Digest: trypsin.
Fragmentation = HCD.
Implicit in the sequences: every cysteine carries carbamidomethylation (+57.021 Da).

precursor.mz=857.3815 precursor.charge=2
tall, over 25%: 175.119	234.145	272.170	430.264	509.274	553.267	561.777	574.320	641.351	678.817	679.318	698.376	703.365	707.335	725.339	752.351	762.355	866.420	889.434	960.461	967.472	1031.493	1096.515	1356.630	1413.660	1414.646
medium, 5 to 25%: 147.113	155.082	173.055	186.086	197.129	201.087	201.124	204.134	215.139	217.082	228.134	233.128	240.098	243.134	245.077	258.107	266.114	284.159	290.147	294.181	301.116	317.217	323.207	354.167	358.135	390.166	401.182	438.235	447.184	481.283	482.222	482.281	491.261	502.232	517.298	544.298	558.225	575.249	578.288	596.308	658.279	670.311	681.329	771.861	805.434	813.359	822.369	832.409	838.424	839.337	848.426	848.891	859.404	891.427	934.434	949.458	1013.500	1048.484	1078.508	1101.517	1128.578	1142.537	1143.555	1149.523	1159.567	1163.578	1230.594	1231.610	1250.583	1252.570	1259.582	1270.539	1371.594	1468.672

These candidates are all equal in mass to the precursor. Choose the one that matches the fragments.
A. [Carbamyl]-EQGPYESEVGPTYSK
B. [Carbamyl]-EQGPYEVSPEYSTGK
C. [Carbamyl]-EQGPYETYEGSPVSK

C, sequence [Carbamyl]-EQGPYETYEGSPVSK.

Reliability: 99%
Assigned peaks: 147.11 is y1, 173.06 is b1, 234.15 is y2, 284.16 is internal SPV, 301.12 is b2, 358.14 is b3, 390.17 is internal PYE, 430.26 is y4, 447.18 is internal GPYE, 517.30 is y5, 574.32 is y6, 670.31 is y12-NH3^2, 678.82 is y12^2, 679.32 is y12^2+i, 703.37 is y7, 707.34 is y13^2, 762.36 is y14-H2O^2, 866.42 is y8, 949.46 is y9-H2O, 967.47 is y9, 1078.51 is y10-H2O, 1096.52 is y10, 1259.58 is y11, 1356.63 is y12, 1413.66 is y13